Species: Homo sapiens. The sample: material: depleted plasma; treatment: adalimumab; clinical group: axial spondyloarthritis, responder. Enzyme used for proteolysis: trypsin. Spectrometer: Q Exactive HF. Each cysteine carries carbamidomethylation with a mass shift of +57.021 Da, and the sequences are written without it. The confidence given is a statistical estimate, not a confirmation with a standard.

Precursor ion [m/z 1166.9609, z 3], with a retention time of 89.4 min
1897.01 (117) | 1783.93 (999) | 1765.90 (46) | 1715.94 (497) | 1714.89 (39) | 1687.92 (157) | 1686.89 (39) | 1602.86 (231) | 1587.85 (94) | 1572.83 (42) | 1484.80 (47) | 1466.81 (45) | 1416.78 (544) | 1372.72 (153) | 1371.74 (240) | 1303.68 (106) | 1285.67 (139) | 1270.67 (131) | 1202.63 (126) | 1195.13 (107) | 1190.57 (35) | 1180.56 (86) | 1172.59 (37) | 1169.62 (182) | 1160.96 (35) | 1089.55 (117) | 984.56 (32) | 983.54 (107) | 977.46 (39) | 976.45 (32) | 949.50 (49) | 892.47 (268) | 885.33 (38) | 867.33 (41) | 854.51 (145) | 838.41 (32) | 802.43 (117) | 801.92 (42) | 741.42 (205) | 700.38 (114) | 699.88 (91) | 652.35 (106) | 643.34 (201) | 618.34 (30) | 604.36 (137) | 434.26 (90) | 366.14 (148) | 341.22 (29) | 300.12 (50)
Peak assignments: 300.12 = int. PDS, 434.26 = y_4, 604.36 = y_6, 643.34 = b_11-H2O^2, 652.35 = b_11^2, 699.88 = b_12-H2O^2, 700.38 = b_12-NH3^2, 741.42 = y_7, 801.92 = b_13^2, 854.51 = y_8, 892.47 = y_16^2, 983.54 = y_9, 1089.55 = b_9, 1160.96 = parent-H2O^3, 1169.62 = y_10, 1202.63 = b_10, 1270.67 = y_11, 1285.67 = b_11-H2O, 1303.68 = b_11, 1371.74 = y_12, 1416.78 = b_12, 1466.81 = y_13-H2O, 1484.80 = y_13, 1602.86 = b_13, 1686.89 = y_15, 1715.94 = b_14, 1765.90 = y_16-H2O, 1783.93 = y_16, 1897.01 = y_17
ID: VETVDRFQ(deam)ILTLWLPDSLTTWEIHGLSLSK
P(correct): 0.85
Modified residues: deamidation on Q8
Theoretical neutral mass: 3497.8446 Da
Precursor error: +4.6 ppm
Intensity explained: 80%
Precursor neutral mass: 3497.861 Da
Order not fixed by the main ion series: V1-I9, D16-S17, G25-L26, S27-K30